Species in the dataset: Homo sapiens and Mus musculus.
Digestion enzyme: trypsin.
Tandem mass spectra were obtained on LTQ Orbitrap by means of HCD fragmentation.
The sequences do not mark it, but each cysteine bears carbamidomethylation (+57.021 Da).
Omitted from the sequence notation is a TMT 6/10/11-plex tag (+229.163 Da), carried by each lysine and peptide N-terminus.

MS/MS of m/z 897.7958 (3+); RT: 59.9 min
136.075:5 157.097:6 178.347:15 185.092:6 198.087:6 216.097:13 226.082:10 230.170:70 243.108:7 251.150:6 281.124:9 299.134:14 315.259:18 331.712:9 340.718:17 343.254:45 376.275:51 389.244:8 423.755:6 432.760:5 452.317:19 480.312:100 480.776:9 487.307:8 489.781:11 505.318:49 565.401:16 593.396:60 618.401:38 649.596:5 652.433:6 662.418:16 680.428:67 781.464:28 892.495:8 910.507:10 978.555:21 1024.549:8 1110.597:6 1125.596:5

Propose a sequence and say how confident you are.
  LHISPSNMTNQNTNEYLEK, 99%

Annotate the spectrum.
imm. Y at 136.075, internal SP-CO at 157.097, internal SP at 185.092, internal TN-H2O at 198.087, internal TN at 216.097, intact tag at 230.170, internal NQ at 243.108, internal HI at 251.150, internal PSN-H2O at 281.124, internal PSN at 299.134, a1 at 315.259, b4-H2O++ at 331.712, b4++ at 340.718, b1 at 343.254, y1 at 376.275, b5++ at 389.244, b6-H2O++ at 423.755, b6++ at 432.760, a2 at 452.317, b2 at 480.312, b7-H2O++ at 480.776, y2-H2O at 487.307, b7++ at 489.781, y2 at 505.318, a3 at 565.401, b3 at 593.396, y3 at 618.401, a4 at 652.433, b4-H2O at 662.418, b4 at 680.428, y4 at 781.464, y5-H2O at 892.495, y5 at 910.507, b7 at 978.555, y6 at 1024.549, y7 at 1125.596

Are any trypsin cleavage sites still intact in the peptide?
No missed cleavages.